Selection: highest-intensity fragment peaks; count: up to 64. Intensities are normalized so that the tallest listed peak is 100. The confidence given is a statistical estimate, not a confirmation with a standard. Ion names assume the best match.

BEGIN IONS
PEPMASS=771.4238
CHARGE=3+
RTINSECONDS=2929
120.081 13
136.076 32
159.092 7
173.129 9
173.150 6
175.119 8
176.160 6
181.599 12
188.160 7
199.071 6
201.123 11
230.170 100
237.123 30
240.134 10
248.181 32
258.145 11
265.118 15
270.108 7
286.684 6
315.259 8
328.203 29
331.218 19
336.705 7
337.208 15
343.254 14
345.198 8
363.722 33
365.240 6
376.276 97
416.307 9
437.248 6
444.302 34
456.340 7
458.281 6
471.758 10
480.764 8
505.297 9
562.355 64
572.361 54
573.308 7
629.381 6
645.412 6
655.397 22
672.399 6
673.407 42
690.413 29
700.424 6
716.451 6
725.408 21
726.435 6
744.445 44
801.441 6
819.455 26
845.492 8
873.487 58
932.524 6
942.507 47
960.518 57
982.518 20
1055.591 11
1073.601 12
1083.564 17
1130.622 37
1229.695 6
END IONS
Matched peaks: imm(Y) = 136.076, imm(W) = 159.092, internal SL-CO = 173.129, internal SL = 201.123, tag ion = 230.170, internal TY-CO = 237.123, internal SLG-H2O = 240.134, internal SLG = 258.145, internal TY = 265.118, b1 = 331.218, y1 = 376.276, a2 = 416.307, b2 = 444.302, y2 = 562.355, b3 = 572.361, a4 = 645.412, b4-H2O = 655.397, y3-H2O = 672.399, b4 = 673.407, y3 = 690.413, a5 = 716.451, b5-H2O = 726.435, b5 = 744.445, y4-H2O = 801.441, y4 = 819.455, a6 = 845.492, b6 = 873.487, a7 = 932.524, b7-H2O = 942.507, b7 = 960.518, y5 = 982.518, b8-H2O = 1055.591, b8 = 1073.601, y6 = 1083.564, b9 = 1130.622, b10 = 1229.695
Hits:
  [TMT6plex]-TIQTAESLGVTYEQWK[TMT6plex] [99%]
Chemical formula: C99[13C]8H168N22[15N]2O32
Theoretical neutral mass: 2311.2466 Da
Intensity explained: 76%
Bonds covered: 15 of 15
Organism: Rattus norvegicus
Neutral mass: 2311.250 Da
Order taken from the database: none

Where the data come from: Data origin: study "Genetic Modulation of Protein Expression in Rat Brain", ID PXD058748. The analysed material came from Rattus norvegicus. Sample details: material: whole brain. Proteolysis: trypsin. Which instrument and fragmentation? Orbitrap Fusion and HCD.